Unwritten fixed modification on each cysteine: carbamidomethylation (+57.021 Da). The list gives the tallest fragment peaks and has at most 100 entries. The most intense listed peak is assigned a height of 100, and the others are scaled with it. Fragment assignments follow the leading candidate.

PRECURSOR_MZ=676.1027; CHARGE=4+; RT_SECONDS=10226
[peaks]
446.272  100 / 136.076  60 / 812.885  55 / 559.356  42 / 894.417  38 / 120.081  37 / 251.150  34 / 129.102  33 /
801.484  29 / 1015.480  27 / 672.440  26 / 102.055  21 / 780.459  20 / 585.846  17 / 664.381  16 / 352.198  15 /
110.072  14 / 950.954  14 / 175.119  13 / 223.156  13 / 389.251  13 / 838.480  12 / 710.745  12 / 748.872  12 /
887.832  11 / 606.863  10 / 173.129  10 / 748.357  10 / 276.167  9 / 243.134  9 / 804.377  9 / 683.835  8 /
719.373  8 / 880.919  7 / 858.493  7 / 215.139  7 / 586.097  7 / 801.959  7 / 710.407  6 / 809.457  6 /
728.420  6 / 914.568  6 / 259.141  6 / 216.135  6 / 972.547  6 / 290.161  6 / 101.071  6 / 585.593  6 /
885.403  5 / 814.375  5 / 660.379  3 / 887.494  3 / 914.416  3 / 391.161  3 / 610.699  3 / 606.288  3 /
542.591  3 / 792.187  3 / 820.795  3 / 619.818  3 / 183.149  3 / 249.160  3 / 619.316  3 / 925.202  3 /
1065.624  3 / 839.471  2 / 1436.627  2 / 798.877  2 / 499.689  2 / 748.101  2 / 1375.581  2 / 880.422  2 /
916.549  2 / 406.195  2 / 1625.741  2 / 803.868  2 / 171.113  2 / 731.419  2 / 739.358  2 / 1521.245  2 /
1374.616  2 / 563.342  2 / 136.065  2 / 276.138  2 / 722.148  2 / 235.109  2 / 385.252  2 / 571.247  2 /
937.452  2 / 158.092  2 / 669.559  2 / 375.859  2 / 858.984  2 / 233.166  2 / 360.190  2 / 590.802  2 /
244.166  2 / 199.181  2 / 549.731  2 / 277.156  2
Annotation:
102.055: imm(E)
110.072: imm(H)
120.081: imm(F)
136.076: imm(Y)
158.092: y1-NH3
171.113: int LG
175.119: y1
215.139: int LT
223.156: a2
243.134: int LE
249.160: int YL-CO
251.150: b2
259.141: y2-NH3
276.167: y2
277.156: int YL
352.198: b3
389.251: y3
406.195: int EYL
446.272: y4
559.356: y5
590.802: b10^2+
619.316: b11^2+
619.818: b11^2+ iso1
672.440: y6
683.835: b12^2+
739.358: b13-H2O^2+
748.357: b13^2+
801.484: y7
804.377: b14-NH3^2+
812.885: b14^2+
885.403: b15-H2O^2+
894.417: b15^2+
914.568: y8
950.954: b16^2+
1015.480: b17^2+
Assignment: HLTPLGREFEGEEEYLEILGITR (99%)
Calculated mass: 2700.3759 Da
Precursor mass error: +2.1 ppm
Intensity explained: 66%
Backbone bonds with an ion: 15 of 22
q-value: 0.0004
Protein's organism: Mus musculus
Order not shown by the fragments: H1-L2, P4-E10

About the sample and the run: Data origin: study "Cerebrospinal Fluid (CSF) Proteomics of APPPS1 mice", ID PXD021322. Source species: Mus musculus. Experimental condition: material: cerebrospinal fluid; time: adult. Cleavage enzyme: trypsin. Instrument: Q Exactive, HCD.